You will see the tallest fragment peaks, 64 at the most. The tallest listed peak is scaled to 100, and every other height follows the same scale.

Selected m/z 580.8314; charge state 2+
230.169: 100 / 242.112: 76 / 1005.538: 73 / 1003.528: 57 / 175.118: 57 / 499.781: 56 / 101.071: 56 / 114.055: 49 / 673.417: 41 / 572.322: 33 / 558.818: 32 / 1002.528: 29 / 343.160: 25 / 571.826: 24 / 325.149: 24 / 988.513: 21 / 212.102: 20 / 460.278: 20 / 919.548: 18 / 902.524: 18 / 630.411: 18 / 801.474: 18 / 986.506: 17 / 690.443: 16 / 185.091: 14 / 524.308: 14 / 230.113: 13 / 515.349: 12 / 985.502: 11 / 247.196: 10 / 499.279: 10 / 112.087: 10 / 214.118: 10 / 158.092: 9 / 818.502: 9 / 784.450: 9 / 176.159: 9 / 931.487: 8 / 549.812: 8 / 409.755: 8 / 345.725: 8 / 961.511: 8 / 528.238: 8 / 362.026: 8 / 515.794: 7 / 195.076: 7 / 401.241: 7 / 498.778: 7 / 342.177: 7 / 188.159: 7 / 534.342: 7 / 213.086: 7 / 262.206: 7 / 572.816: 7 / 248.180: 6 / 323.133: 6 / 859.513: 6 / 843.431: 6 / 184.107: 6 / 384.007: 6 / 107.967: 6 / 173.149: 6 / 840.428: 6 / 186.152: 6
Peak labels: 175.118 y1 +R; 690.443 y4 +GTK[TMT6plex]; 345.725 y4^2; 818.502 y5 +Q; 409.755 y5^2; 919.548 y6 +T; 460.278 y6^2; 524.308 y7^2 +Q; 114.055 b1 +[Acetyl]-A; 242.112 b2 +Q; 343.160 b3 +T; 528.238 b5 +QG; 158.092 y1-17; 515.349 y2-17; 673.417 y4-17; 801.474 y5-17; 401.241 y5-17^2; 902.524 y6-17; 515.794 y7-17^2; 325.149 b3-18; 214.118 a2; 571.826 prec-18^2; 572.322 prec-17^2; 212.102 internal-QT-18; 230.113 internal-QT; 101.071 immonium Q; 112.087 immonium R-17; 230.169 cleaved tag
Plausible peptides: {"[Acetyl]-AQTQGTK[TMT6plex]R": 0.99}
PTMs: acetylation on the N-terminus and a TMT 6/10/11-plex tag on K7 | Error: -2.6 ppm | Cleavages seen: 6 of 7 | Species: Mus musculus | Observed mass: 1159.648 Da | Residues the ladder does not order: T6-K7

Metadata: Species: Mus musculus. Sample conditions: material: CD4+ T cell blasts; extract: streptavidin affinity purification; mixed: p110δ-AviTag vs control pull-down, unstimulated vs TCR-stimulated. Digested with trypsin. Instrument and fragmentation method: Q Exactive Plus, HCD.